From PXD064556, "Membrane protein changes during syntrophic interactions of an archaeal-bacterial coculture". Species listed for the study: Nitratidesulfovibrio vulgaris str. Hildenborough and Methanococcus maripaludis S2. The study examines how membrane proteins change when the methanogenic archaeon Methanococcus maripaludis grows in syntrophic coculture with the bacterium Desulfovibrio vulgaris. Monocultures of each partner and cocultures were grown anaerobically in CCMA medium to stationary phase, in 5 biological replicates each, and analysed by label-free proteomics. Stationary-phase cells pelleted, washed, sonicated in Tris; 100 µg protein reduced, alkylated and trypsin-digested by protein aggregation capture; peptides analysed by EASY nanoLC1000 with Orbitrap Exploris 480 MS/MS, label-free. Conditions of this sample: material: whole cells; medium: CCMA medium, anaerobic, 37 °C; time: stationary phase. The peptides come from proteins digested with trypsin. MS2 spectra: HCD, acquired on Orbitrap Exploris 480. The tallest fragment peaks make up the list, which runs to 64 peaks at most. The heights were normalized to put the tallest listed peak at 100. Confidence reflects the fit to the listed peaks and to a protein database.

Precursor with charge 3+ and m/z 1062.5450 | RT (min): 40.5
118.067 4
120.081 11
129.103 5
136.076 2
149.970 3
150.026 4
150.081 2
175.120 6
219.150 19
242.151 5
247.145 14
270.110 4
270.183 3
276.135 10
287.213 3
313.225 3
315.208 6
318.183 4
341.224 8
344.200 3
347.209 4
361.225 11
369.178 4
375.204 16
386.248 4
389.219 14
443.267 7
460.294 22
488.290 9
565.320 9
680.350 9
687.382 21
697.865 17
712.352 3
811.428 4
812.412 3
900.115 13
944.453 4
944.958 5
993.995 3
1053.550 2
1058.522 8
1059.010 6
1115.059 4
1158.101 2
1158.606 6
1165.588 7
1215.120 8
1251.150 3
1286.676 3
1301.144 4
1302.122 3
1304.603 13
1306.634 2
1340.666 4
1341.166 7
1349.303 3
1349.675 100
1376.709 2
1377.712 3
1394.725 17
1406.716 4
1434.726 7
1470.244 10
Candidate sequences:
1) VFAGLPGDVTIEVYTGGDPKNLFDDYARR 0.99
Mods: none; Theoretical neutral mass: 3184.5829 Da; Intensity explained: 72%; Cleavages seen: 16 of 28; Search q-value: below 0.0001; Protein match: AhpF family protein/thioredoxin reductase (DVU_0283, Q72FD1); Residues: 124-152; Species: Nitratidesulfovibrio vulgaris; Observed mass: 3184.613 Da; Stretches of unproven order: V1-F2, G7-D8, Y14-T15, G16-D18, P19-D24, Y26-R28
Marked peaks: {"175.12": "y1", "565.32": "y4", "680.35": "y5", "1394.73": "y11", "697.87": "y11(2+)", "812.41": "y14(2+)", "944.45": "y16(2+)", "994.00": "y17(2+)", "1058.52": "y18(2+)", "1115.06": "y19(2+)", "1165.59": "y20(2+)", "1215.12": "y21(2+)", "1301.14": "y23(2+)", "1349.68": "y24(2+)", "1434.73": "y26(2+)", "1470.24": "y27(2+)", "247.15": "b2", "318.18": "b3", "375.20": "b4", "488.29": "b5", "1376.71": "y11-H2O", "1377.71": "y11-NH3", "1340.67": "y24-H2O(2+)", "1341.17": "y24-NH3(2+)", "1302.12": "b25-H2O(2+)", "219.15": "a2", "347.21": "a4", "460.29": "a5", "242.15": "AGL internal", "270.11": "PGD internal", "276.14": "FAG internal", "369.18": "PGDV internal", "389.22": "FAGL internal", "120.08": "immonium F", "136.08": "immonium Y", "944.96": "y16(2+) M+1"}